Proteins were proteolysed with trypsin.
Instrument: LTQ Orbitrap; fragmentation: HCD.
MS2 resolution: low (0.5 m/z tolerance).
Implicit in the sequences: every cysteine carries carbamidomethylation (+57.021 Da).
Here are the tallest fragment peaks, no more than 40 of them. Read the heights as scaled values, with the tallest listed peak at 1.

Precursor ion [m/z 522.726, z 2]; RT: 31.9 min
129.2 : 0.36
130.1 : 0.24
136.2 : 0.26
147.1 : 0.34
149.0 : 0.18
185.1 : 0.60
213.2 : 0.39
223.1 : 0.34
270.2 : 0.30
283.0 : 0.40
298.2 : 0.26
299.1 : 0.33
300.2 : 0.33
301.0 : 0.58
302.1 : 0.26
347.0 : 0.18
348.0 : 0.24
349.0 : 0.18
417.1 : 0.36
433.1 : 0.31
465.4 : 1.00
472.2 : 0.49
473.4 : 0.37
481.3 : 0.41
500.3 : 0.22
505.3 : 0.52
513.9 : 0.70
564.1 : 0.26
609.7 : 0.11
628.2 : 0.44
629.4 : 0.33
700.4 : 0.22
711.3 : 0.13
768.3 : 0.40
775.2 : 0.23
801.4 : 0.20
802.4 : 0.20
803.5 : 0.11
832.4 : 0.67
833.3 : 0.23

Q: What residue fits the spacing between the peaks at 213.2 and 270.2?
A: The separation is 57.0, consistent with glycine (G) at residue mass 57.0.

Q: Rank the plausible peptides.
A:
1. DPGFM(ox)GNYK (confidence 99%)

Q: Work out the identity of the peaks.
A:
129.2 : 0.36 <y1-H2O+>
130.1 : 0.24 <none>
136.2 : 0.26 <imm(Y)>
147.1 : 0.34 <y1+>
149.0 : 0.18 <none>
185.1 : 0.60 <a2+>
213.2 : 0.39 <b2+>
223.1 : 0.34 <none>
270.2 : 0.30 <b3+>
283.0 : 0.40 <none>
298.2 : 0.26 <none>
299.1 : 0.33 <none>
300.2 : 0.33 <none>
301.0 : 0.58 <none>
302.1 : 0.26 <none>
347.0 : 0.18 <none>
348.0 : 0.24 <none>
349.0 : 0.18 <none>
417.1 : 0.36 <b4+ or y7++>
433.1 : 0.31 <none>
465.4 : 1.00 <y8++>
472.2 : 0.49 <none>
473.4 : 0.37 <none>
481.3 : 0.41 <y4+>
500.3 : 0.22 <none>
505.3 : 0.52 <none>
513.9 : 0.70 <prec-H2O++>
564.1 : 0.26 <b5+>
609.7 : 0.11 <none>
628.2 : 0.44 <y5+>
629.4 : 0.33 <none>
700.4 : 0.22 <none>
711.3 : 0.13 <none>
768.3 : 0.40 <none>
775.2 : 0.23 <y6+>
801.4 : 0.20 <none>
802.4 : 0.20 <none>
803.5 : 0.11 <none>
832.4 : 0.67 <y7+>
833.3 : 0.23 <y7+ isotope>

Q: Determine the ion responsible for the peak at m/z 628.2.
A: At m/z 628.2 the ion is y5+, which denotes the last 5 residues (MGNYK), charge 1+.

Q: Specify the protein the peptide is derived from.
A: Beta-crystallin B1 (crybb1, Q6DGZ8), residues 34 to 42.

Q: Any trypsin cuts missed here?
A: It has none.